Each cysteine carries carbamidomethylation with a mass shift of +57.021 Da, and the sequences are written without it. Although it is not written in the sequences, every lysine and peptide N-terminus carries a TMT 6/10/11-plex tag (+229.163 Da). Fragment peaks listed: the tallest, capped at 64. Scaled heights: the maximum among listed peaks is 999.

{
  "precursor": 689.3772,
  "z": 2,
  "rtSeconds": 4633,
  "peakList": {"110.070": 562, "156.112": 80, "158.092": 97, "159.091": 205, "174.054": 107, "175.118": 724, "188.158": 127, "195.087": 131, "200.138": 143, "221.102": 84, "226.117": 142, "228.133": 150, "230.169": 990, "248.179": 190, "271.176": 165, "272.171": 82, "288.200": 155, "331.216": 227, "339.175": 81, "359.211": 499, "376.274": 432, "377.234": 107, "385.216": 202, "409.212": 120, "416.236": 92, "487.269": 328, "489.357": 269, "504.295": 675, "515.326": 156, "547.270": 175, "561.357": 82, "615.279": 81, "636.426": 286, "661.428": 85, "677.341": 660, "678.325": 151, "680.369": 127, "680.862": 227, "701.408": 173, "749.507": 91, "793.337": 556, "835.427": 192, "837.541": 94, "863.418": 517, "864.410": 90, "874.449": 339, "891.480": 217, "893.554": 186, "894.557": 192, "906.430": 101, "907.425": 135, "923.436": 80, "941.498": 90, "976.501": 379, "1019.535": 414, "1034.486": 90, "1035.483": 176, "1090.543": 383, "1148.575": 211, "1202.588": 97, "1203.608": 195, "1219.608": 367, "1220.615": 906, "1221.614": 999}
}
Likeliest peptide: EQW(+3.99)WLNLR (0.90)
Modifications: oxidation to kynurenine on W3 | Elemental formula: C61[13C]4H97N16[15N]O16 | Calculated monoisotopic mass: 1376.7404 Da | Intensity explained: 45% | Cleavages seen: 7 of 7 | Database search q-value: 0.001 | Protein: ATP-dependent 6-phosphofructokinase, liver type (Pfkl, P12382) | Location: 738-745 | Taxon: Mus musculus | Neutral mass: 1376.740 Da | Stretches of unproven order: none
Annotated peaks: 158.092 = y1-NH3, 159.091 = imm W, 175.118 = y1, 230.169 = whole tag, 271.176 = y2-NH3, 288.200 = y2, 331.216 = a1, 359.211 = b1, 385.216 = y3-NH3, 487.269 = b2, 515.326 = y4, 677.341 = b3, 680.369 = prec-H2O 2+, 680.862 = prec-NH3 2+, 701.408 = y5, 835.427 = a4, 863.418 = b4, 874.449 = y6-NH3, 891.480 = y6, 976.501 = b5, 1019.535 = y7, 1090.543 = b6

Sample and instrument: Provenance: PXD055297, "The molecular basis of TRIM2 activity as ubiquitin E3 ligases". Species in the dataset: Homo sapiens and Mus musculus. The sample: method: TMT isobaric labelling, high pH reversed-phase fractionation, nanoLC-MS/MS DDA; fraction: fraction 3. Proteolysis: trypsin. Fragmentation by HCD.